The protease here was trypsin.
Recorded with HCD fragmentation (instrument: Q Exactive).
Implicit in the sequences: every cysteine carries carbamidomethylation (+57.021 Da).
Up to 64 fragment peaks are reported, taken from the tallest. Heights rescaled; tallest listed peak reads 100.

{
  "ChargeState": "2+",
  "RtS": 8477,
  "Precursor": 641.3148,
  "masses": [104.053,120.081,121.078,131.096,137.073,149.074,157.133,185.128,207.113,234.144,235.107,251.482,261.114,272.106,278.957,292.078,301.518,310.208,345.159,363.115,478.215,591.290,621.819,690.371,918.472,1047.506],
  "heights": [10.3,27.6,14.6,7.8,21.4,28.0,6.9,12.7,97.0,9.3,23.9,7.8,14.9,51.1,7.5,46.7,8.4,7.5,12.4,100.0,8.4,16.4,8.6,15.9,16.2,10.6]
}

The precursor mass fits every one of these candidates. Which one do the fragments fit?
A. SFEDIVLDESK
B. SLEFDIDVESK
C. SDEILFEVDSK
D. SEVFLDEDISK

A; SFEDIVLDESK. Count of matched b and y ions: 7 for A, 2 for B, 1 for C and 2 for D.

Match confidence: 0.99
Assignments:
120.081,Imm-F
207.113,a2
234.144,y2
235.107,b2
478.215,y4
591.290,y5
690.371,y6
918.472,y8
1047.506,y9